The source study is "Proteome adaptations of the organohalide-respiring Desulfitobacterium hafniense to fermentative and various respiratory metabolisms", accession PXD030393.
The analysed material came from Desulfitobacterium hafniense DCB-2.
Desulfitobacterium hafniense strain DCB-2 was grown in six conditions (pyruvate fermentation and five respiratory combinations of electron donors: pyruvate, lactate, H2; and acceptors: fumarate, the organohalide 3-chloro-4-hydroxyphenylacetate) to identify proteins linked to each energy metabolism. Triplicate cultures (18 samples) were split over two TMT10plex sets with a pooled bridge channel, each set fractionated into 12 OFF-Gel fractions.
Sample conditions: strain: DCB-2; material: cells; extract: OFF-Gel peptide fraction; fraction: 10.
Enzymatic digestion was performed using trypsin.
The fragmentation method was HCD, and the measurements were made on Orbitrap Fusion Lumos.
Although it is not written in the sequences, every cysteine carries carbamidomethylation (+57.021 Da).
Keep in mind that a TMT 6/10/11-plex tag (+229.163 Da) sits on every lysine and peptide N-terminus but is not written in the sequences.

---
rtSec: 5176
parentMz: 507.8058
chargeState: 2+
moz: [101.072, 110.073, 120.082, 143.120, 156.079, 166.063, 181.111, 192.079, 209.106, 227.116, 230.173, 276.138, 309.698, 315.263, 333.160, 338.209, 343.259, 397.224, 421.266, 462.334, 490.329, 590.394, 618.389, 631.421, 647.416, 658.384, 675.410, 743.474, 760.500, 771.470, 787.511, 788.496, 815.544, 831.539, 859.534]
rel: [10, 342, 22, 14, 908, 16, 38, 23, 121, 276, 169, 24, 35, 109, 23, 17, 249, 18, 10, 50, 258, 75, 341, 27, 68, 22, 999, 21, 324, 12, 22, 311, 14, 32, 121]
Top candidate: LFQGIAH (99%)
Modified residues: only the fixed ones
Chemical formula: C45[13C]4H76N11[15N]O11
Theoretical neutral mass: 1013.5861 Da
Precursor mass error: +10.8 ppm
From protein: Glyoxalase/bleomycin resistance protein/dioxygenase (Dhaf_1334, B8G272)
Protein's organism: Desulfitobacterium hafniense
Order not fixed by the main ion series: none
Peak identities: imm Q at 101.072, imm H at 110.073, imm F at 120.082, y1 at 156.079, y2-H2O at 209.106, y2 at 227.116, cleaved tag at 230.173, internal-FQ at 276.138, a1 at 315.263, internal-FQG at 333.160, b1 at 343.259, y4 at 397.224, a2 at 462.334, b2 at 490.329, a3 at 590.394, b3 at 618.389, a4 at 647.416, b4-NH3 at 658.384, b4 at 675.410, a5 at 760.500, b5-NH3 at 771.470, b5 at 788.496, a6 at 831.539, b6 at 859.534